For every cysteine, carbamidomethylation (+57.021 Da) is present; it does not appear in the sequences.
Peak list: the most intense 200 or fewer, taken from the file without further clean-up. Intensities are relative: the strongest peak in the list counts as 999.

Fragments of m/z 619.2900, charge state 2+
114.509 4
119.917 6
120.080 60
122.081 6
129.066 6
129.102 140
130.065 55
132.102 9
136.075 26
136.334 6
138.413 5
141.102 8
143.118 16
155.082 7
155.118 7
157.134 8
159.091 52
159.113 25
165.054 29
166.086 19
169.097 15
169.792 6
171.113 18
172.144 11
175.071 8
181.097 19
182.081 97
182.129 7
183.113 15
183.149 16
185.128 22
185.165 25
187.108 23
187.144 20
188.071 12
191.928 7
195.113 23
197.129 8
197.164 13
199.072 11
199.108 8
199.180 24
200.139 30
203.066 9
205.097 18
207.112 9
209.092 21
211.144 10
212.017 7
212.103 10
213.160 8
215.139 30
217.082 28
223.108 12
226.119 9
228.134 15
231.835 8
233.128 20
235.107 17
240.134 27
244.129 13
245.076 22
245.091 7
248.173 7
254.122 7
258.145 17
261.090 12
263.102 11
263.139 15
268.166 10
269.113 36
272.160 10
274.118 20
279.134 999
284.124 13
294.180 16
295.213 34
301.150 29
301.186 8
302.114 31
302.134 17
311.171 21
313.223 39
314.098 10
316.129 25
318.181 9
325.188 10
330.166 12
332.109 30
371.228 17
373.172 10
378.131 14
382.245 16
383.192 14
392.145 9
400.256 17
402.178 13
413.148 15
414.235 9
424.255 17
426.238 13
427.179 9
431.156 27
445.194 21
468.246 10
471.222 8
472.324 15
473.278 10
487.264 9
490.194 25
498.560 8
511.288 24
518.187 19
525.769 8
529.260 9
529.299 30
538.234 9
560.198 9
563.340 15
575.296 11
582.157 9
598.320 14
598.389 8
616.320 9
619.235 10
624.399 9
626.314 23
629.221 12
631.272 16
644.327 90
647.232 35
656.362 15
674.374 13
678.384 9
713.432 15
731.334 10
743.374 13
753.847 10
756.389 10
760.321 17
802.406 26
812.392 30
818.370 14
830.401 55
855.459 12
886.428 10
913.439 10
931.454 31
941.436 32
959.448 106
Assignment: KALSEDWEPY
Confidence: high
Modifications: none | Calculated monoisotopic mass: 1236.5663 Da | Mass error: -0.7 ppm | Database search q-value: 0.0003 | Species: Caenorhabditis elegans | Precursor neutral mass: 1236.565 Da | Residues the ladder does not order: K1-A2
Ions assigned:
279.134 y2
959.448 b8
182.081 y1
644.327 b6
830.401 b7
159.091 imm W
313.223 b3
295.213 b3-H2O
941.436 b8-H2O
931.454 a8
302.114 internal-DW
200.139 b2
529.299 b5
812.392 b7-H2O
332.109 internal-SED
217.082 internal-SE
431.156 internal-EDW
802.406 a7
136.075 imm Y
316.129 internal-WE
511.288 b5-H2O
626.314 b6-H2O
245.076 internal-ED
185.128 internal-AL
445.194 internal-LSED
274.118 internal-DW-CO
518.187 internal-SEDW
400.256 b4
382.245 b4-H2O
183.113 b2-NH3
413.148 internal-EDW-H2O
330.166 internal-LSE
199.072 internal-SE-H2O
172.144 a2
314.098 internal-SED-H2O
272.160 internal-ALS
560.198 internal-EDWE
471.222 b8-H2O^2
157.134 internal-AL-CO
182.129 b2-H2O

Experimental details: organism=Caenorhabditis elegans. Conditions of this sample: strain: syp-4::ha(ie29); gfp::cosa-1(meIs8); genotype: HA-tagged SYP-4, GFP-tagged COSA-1; material: meiotic nuclei from germline; time: young adult (48 hours after L1); medium: peptone-enriched nematode growth medium with E. coli OP50; treatment: bait: anti-HA antibody (SYP-4::HA); extract: anti-HA immunoprecipitation, in-gel digestion. Proteolysis: chymotrypsin.